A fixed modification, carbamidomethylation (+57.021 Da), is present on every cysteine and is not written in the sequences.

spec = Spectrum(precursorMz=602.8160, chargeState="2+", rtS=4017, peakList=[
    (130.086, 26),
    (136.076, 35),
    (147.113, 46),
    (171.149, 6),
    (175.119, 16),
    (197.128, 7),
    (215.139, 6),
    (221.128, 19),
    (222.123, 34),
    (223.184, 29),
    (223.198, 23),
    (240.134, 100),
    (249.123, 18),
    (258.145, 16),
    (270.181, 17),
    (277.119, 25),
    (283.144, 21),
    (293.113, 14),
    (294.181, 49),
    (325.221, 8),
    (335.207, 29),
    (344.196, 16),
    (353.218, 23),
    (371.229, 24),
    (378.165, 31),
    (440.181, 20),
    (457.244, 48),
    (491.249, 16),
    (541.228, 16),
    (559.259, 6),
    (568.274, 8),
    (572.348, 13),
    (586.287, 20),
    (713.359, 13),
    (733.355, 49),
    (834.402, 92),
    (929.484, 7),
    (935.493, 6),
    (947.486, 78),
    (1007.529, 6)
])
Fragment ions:
130.086	y1-NH3
136.076	imm. Y
147.113	y1
197.128	internal LT-H2O
215.139	internal LT
221.128	internal TF-CO
240.134	b2-H2O
249.123	internal TF
258.145	b2
277.119	internal FE
293.113	internal EY
294.181	y2
353.218	b3-H2O
371.229	b3
378.165	internal TFE
440.181	internal FEY
457.244	y3
491.249	internal LTFE
541.228	internal TFEY
568.274	y4-H2O
586.287	y4
733.355	y5
834.402	y6
929.484	y7-H2O
947.486	y7
Candidate: EKLTFEYFK
Est. probability: 99%
Molecular formula: C59H85N11O16 | Calculated monoisotopic mass: 1203.6176 Da | Mass error: -0.1 ppm | Bond coverage: 7 of 8 | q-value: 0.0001 | Residues the ladder does not order: E1-K2

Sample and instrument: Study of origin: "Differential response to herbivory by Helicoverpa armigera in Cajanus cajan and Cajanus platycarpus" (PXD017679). In terms of species, the sample is from Cajanus cajan. Experimental condition: material: leaf. Digest: trypsin. The instrument was Q Exactive HF.